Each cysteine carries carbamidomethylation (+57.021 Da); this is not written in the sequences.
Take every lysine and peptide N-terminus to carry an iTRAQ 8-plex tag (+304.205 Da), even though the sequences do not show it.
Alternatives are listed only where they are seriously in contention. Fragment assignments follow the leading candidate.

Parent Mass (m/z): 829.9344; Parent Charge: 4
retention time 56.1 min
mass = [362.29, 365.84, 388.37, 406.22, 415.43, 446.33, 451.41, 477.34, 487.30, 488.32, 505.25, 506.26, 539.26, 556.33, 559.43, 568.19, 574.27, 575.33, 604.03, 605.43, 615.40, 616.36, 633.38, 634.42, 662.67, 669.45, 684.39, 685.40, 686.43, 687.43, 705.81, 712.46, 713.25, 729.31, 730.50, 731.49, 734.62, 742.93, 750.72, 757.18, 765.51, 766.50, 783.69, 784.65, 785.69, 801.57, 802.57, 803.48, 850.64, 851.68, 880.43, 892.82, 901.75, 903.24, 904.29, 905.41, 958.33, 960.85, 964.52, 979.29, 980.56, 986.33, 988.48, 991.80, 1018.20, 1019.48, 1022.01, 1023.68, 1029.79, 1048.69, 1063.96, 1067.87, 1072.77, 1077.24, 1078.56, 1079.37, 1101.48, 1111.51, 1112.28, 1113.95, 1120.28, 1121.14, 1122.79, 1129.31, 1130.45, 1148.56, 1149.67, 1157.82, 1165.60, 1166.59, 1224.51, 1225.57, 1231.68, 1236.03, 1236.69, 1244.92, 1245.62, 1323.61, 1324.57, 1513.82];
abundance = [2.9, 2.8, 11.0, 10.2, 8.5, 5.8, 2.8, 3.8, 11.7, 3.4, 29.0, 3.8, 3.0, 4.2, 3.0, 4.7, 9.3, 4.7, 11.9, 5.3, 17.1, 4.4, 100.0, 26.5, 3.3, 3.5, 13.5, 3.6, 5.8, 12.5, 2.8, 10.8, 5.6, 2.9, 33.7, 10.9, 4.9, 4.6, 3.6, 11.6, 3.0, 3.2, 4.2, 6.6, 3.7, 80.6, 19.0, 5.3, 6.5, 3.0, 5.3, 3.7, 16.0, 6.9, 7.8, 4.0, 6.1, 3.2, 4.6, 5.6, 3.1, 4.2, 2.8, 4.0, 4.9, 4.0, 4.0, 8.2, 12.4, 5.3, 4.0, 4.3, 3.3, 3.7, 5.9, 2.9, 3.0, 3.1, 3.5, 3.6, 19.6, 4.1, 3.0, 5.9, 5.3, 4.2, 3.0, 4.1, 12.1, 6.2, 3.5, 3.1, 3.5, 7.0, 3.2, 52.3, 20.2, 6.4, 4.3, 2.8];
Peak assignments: 446.33 y4, 574.27 y5, 687.43 y6, 964.52 y8, 1078.56 y9, 1165.60 y10, 1244.92 y24(2+), 406.22 b1, 505.25 b2, 633.38 b3, 730.50 b4, 415.43 b5(2+), 757.18 b12(2+), 1120.28 b20(2+), 556.33 y5-H2O, 1148.56 y10-NH3, 487.30 b2-H2O, 615.40 b3-H2O, 712.46 b4-H2O, 477.34 a2, 801.57 a5, 488.32 b2-H2O iso1, 506.26 b2 iso1, 575.33 y5 iso1, 634.42 b3 iso1, 731.49 b4 iso1, 1079.37 y9 iso1, 1149.67 y10-NH3 iso1, 1166.59 y10 iso1
Peptide: TVQPVPM(+15.99)GPDGLPVDASAVSNNYIQTLGR (prob. 99%)
Mods: oxidation on M7 | Formula: C137[13C]7H234N39[15N]O47S | Matched intensity: 57% | Cleavages seen: 12 of 28

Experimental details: The sample is from Rattus rattus. The sample: material: INS-1E insulinoma cells; strain: INS-1E. Enzyme used for proteolysis: trypsin. Data were collected with CID fragmentation on LTQ Orbitrap Velos. Low-resolution MS/MS; allow 0.5 m/z on fragment masses.